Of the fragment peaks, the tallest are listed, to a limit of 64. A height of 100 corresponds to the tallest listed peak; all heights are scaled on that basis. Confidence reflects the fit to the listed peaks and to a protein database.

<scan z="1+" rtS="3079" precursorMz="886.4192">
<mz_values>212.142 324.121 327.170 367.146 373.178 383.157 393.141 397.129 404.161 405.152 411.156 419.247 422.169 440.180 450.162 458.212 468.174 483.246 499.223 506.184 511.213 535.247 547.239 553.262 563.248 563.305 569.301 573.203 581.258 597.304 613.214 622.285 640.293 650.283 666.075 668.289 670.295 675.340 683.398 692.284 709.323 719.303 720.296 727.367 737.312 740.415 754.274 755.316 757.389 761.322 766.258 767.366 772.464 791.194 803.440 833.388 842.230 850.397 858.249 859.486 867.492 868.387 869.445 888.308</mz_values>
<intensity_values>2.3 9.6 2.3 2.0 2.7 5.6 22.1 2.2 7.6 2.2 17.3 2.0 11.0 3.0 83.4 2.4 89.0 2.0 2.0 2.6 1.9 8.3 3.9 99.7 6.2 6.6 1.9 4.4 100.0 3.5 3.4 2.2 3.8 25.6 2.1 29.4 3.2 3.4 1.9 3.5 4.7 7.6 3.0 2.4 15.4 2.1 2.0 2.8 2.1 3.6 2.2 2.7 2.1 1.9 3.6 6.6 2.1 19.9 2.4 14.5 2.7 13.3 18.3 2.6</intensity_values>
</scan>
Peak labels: 419.25 -> y(4), 563.31 -> y(6), 324.12 -> b(3), 411.16 -> b(4), 468.17 -> b(5), 581.26 -> b(6), 668.29 -> b(7), 755.32 -> b(8), 393.14 -> b(4)-H2O, 450.16 -> b(5)-H2O, 563.25 -> b(6)-H2O, 650.28 -> b(7)-H2O, 737.31 -> b(8)-H2O, 383.16 -> a(4), 440.18 -> a(5), 553.26 -> a(6), 640.29 -> a(7), 373.18 -> internal-DSGI
Match: [Gln->pyro-Glu]-QPDSGISSI
How sure: 0.99
Could also be: n/a
Modifications: cyclisation to pyroglutamate on the N-terminus
Chemical formula: C37H59N9O16
Calculated mass: 885.4080 Da
Cleavages seen: 6 of 8
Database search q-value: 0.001
Protein: Dolichyl-diphosphooligosaccharide--protein glycosyltransferase subunit 1 (RPN1, P04843)
Position in protein: 269-277
Protein's organism: Homo sapiens
Observed mass: 885.412 Da

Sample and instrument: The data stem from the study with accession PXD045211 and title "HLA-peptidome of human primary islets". The biological material was derived from Homo sapiens. The sample: material: pancreatic islets; clinical group: non-diabetic donor; treatment: none (untreated); extract: HLA class I-bound peptides (W6/32 immunoprecipitation). The experiment did not involve protease digestion of the sample. Measured on timsTOF SCP.